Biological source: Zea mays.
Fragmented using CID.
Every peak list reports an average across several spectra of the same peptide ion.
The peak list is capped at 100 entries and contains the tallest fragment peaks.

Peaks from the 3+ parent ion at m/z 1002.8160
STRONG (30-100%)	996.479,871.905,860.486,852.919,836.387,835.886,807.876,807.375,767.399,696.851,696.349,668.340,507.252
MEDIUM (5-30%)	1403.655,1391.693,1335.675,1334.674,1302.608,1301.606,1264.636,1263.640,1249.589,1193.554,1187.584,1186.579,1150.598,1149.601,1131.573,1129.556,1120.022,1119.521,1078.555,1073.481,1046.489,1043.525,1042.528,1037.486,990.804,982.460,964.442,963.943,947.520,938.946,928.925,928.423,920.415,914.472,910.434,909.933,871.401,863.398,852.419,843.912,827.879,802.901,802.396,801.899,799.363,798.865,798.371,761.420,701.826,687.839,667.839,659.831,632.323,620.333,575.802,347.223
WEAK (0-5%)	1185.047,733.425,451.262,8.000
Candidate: LVHTGPGVVSMANAGPN[Deamidated]TN[Deamidated]GSQ[Deamidated]FFIC[Carbamidomethyl]TVK [fairly high, 95%]
Peaks accounted for:
ion	m/z
y3	347.223
b4	451.262
y4	507.252
y5	620.333
b13^2	632.323
b14^2	667.839
b14^2 M+1	668.340
b15-17^2	687.839
b15^2	696.349
b15^2 M+1	696.851
a8	733.425
b8	761.420
y6	767.399
y14-18^2	799.363
b17^2	802.396
b17^2 M+1	802.901
y15-18^2	827.879
b18-18^2	843.912
b18^2	852.919
b9	860.486
y16-18^2	863.398
b19^2	910.434
y7	914.472
y17-18^2	920.415
b20^2	938.946
b10	947.520
b21^2	982.460
y8	1043.525
b11	1078.555
b12-18	1131.573
b12	1149.601
b12 M+1	1150.598
b24-18^2	1185.047
y10	1187.584
b13	1263.640
b13 M+1	1264.636
y11	1302.608
b14	1334.674
b14 M+1	1335.675
b15	1391.693
y12	1403.655